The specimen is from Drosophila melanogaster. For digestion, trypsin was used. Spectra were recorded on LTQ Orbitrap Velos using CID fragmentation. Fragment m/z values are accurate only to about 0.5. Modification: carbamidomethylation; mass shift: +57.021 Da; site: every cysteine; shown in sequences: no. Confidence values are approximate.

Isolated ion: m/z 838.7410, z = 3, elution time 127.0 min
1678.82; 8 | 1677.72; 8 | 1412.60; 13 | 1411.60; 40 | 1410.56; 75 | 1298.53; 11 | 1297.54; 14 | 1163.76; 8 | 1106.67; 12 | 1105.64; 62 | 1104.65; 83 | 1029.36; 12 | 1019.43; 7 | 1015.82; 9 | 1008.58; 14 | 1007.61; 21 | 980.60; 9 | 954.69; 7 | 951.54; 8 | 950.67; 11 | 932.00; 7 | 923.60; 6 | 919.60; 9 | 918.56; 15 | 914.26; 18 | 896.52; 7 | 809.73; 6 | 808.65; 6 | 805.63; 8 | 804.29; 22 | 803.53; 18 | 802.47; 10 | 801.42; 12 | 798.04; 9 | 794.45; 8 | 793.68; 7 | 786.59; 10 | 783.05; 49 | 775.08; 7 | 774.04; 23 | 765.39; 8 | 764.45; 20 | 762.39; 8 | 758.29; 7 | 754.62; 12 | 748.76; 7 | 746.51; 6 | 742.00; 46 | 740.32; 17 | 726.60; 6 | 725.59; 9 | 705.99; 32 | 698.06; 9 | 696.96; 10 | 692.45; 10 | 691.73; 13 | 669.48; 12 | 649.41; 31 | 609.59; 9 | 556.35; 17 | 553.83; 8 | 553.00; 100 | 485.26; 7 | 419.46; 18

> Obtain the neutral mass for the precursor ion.
2513.201 Da, obtained as 3 × (m/z − 1.00728).

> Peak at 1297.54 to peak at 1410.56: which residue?
The residue mass of leucine or isoleucine (L/I) is 113.08, which matches the gap of 113.02.

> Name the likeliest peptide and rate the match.
TSDDDIDKEYDLPGLPALAFYR
Estimated confidence: 99%

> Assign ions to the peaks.
y(3) 485.26, y(4) 556.35, y(5) 669.48, y(6) 740.32, y(7)++ 419.46, y(8) 950.67, y(9) 1007.61, y(10) 1104.65, y(10)++ 553.00, y(11)++ 609.59, y(13)++ 748.76, y(20)++ 1163.76, b(7) 762.39, b(9) 1019.43, b(11) 1297.54, b(11)++ 649.41, b(12) 1410.56, b(12)++ 705.99, b(13)++ 754.62, b(14)++ 783.05, b(15) 1677.72, b(17)++ 923.60, b(19)++ 1015.82, b(12)-H2O++ 696.96, b(14)-H2O++ 774.04, y(8) isotope 951.54, y(9) isotope 1008.58, y(10) isotope 1105.64, b(11) isotope 1298.53, b(12) isotope 1411.60, b(15) isotope 1678.82

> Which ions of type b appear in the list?
b7, b9, b11, b12, b13, b14, b15, b17 and b19.

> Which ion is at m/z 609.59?
The peak at m/z 609.59 is y(11)++: the last 11 residues (LPGLPALAFYR), charge 2+.

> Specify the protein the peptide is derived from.
Hulk, isoform F (hlk, E1JGY6), residues 862 to 883.

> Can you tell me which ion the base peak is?
What appears at m/z 553.00 is y(10)++, namely the last 10 residues (PGLPALAFYR), charge 2+.